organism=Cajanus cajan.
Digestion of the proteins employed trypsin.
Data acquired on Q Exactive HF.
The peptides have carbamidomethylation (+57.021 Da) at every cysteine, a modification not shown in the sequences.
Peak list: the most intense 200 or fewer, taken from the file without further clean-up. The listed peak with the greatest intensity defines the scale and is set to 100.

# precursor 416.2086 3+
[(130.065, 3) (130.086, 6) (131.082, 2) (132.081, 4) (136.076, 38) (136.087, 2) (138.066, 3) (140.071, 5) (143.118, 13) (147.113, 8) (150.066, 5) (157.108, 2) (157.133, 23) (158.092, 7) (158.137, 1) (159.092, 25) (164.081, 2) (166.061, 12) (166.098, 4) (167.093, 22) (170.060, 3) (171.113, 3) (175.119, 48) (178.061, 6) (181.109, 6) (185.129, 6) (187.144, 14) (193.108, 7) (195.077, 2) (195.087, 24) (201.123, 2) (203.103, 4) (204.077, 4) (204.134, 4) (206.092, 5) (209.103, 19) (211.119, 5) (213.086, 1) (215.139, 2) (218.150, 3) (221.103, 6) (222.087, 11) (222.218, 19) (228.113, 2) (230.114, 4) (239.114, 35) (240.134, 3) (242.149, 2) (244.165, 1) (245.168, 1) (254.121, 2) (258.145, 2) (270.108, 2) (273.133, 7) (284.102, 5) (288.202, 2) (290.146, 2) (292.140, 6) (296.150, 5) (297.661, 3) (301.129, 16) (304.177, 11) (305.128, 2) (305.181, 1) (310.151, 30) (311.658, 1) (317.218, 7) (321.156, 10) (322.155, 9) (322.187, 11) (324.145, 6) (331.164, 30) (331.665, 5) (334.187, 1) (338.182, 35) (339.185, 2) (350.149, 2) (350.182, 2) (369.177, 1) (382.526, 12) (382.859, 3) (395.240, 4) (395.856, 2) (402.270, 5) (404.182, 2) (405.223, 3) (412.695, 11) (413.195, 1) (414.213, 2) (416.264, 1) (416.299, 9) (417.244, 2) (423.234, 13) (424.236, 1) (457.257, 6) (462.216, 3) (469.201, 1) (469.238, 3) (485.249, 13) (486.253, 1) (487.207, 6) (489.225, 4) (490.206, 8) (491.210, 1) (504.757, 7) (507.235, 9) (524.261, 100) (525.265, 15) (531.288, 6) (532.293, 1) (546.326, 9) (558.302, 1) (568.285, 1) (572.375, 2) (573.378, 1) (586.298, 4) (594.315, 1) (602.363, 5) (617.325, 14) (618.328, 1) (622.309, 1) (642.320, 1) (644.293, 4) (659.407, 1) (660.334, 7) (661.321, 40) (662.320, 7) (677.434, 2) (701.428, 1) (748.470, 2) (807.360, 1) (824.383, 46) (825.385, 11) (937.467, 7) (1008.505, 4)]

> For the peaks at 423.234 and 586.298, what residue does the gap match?
The gap amounts to 163.064; the matching residue is tyrosine (Y) at residue mass 163.063.

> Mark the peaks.
175.119 = y1 | 338.182 = y2 | 524.261 = y3 | 661.321 = y4 | 331.164 = y4^2 | 824.383 = y5 | 412.695 = y5^2 | 937.467 = y6 | 469.238 = y6^2 | 1008.505 = y7 | 504.757 = y7^2 | 382.526 = y8^3 | 239.114 = b2 | 310.151 = b3 | 423.234 = b4 | 586.298 = b5 | 157.108 = y1-H2O | 158.092 = y1-NH3 | 321.156 = y2-NH3 | 507.235 = y3-NH3 | 254.121 = y3-NH3^2 | 644.293 = y4-NH3 | 807.360 = y5-NH3 | 404.182 = y5-NH3^2 | 221.103 = b2-H2O | 292.140 = b3-H2O | 405.223 = b4-H2O | 568.285 = b5-H2O | 211.119 = a2 | 395.240 = a4 | 558.302 = a5 | 157.133 = internal AI-CO | 181.109 = internal HA-CO | 185.129 = internal AI | 209.103 = internal HA | 273.133 = internal YH-CO | 296.150 = internal HW-CO | 301.129 = internal YH | 322.155 = internal WY-CO | 322.187 = internal HAI | 324.145 = internal HW | 350.149 = internal WY | 414.213 = internal IYH | 485.249 = internal HAIY | 487.207 = internal YHW | 136.076 = imm. Y | 159.092 = imm. W | 158.137 = internal AI-CO 13C | 331.665 = y4^2 13C | 339.185 = y2 13C | 382.859 = y8^3 13C | 413.195 = y5^2 13C | 424.236 = b4 13C | 486.253 = internal HAIY 13C | 525.265 = y3 13C | 662.320 = y4 13C | 825.385 = y5 13C

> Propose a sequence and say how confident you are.
#1 THAIYHWYR, probability 99%